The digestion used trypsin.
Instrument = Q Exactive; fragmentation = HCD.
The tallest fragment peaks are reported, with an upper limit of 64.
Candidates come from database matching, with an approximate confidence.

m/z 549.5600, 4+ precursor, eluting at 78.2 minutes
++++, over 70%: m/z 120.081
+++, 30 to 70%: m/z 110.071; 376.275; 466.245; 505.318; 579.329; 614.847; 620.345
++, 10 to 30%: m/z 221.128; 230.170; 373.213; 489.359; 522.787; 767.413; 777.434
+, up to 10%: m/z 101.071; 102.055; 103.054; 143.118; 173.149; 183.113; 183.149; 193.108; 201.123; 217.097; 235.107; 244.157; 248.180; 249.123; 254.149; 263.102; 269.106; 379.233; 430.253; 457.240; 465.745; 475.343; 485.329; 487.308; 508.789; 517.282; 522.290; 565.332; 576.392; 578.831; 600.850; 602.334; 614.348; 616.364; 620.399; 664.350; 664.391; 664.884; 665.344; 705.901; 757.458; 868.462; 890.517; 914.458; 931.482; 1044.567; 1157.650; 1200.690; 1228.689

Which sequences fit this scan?
1) [+229.1629]-FRPDADILAVTFDEK[+229.1629]: 0.99

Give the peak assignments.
[(102.055, "immonium E"), (120.081, "immonium F"), (183.113, "internal-VT-H2O"), (201.123, "internal-VT"), (221.128, "internal-TF-CO"), (230.170, "intact tag"), (235.107, "internal-FD-CO"), (244.157, "y2-H2O²⁺"), (249.123, "internal-TF"), (263.102, "internal-FD"), (373.213, "b4²⁺"), (376.275, "y1"), (457.240, "b6-H2O²⁺"), (466.245, "b6²⁺"), (487.308, "y2-H2O"), (505.318, "y2"), (522.787, "b7²⁺"), (579.329, "b8²⁺"), (602.334, "y3-H2O"), (614.847, "b9²⁺"), (620.345, "y3"), (705.901, "b11-H2O²⁺"), (767.413, "y4"), (868.462, "y5"), (914.458, "b6-NH3"), (931.482, "b6"), (1044.567, "b7"), (1157.650, "b8"), (1200.690, "a9"), (1228.689, "b9")]

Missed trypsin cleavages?
Count: 0.